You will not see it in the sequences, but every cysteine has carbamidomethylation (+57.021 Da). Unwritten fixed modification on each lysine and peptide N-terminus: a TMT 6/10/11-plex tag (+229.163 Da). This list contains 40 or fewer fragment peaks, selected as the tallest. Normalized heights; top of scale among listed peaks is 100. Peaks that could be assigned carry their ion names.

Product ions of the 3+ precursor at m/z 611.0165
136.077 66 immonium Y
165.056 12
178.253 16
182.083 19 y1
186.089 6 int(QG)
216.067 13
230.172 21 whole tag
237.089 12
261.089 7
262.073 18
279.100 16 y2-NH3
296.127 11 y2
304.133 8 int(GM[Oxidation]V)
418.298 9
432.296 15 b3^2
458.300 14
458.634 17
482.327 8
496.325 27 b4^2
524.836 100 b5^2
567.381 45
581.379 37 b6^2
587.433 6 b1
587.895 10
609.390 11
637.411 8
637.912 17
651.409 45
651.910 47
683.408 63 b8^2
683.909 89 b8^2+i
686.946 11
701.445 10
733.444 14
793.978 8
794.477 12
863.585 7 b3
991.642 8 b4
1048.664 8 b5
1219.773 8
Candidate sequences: {"KLYQGIGM[Oxidation]VANY": "99%"}
Modifications: oxidation on M8
Formula: C78[13C]8H137N17[15N]2O22S
Monoisotopic mass: 1830.0115 Da
Precursor mass error: +8.8 ppm
Cleavages seen: 8 of 11
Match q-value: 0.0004
Taxon: Desulfitobacterium hafniense
Observed mass: 1830.028 Da
Termini: one end was not made by the enzyme

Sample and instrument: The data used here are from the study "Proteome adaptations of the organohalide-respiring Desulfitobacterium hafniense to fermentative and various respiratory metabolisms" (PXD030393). Sampled organism(s): Desulfitobacterium hafniense DCB-2. Sample conditions: strain: DCB-2; material: cells; extract: OFF-Gel peptide fraction; fraction: 11. Proteins were digested with trypsin. Setup: Orbitrap Fusion Lumos, HCD.